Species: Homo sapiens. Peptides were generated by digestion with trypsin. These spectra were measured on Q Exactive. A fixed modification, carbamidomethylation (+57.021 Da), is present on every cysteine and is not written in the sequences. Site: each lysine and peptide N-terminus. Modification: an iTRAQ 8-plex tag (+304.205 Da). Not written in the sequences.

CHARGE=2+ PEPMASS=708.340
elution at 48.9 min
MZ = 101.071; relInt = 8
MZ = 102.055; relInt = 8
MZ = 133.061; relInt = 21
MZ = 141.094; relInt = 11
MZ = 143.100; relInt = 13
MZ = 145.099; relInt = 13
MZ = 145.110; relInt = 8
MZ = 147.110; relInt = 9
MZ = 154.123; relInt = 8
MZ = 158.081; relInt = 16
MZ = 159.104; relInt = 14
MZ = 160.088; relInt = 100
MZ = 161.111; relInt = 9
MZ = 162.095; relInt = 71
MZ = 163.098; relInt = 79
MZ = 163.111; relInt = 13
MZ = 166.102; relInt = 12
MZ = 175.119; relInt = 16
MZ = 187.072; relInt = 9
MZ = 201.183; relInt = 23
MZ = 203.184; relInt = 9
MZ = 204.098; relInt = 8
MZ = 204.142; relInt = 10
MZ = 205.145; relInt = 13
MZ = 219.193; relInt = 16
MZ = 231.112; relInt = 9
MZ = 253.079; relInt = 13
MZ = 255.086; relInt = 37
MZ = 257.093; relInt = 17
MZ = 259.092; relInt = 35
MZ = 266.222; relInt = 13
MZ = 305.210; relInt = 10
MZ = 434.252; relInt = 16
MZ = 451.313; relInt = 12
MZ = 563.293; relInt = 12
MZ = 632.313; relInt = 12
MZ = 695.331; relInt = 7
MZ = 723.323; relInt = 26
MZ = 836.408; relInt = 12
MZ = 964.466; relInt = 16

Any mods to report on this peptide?
None.

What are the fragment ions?
y1+ +N = 133.06 | y2+ +A = 204.10 | b1+ +E = 434.25 | b2+ +E = 563.29 | b3+ +C = 723.32 | b4+ +L = 836.41 | b5+ +Q = 964.47 | y2-NH3+ = 187.07 | a3+ = 695.33 | immonium Q = 101.07 | immonium E = 102.06 | whole tag = 305.21

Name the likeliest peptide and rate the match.
EECLQFTAN
Estimated probability: 99%

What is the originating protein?
Proteasome subunit beta type-6 (PSMB6, P28072), residues 184 to 192.

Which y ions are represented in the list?
y1 and y2.

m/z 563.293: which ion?
The ion b2+ gives the peak at m/z 563.293; it corresponds to the first 2 residues (EE), charge 1+.

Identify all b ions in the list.
b1, b2, b3, b4 and b5.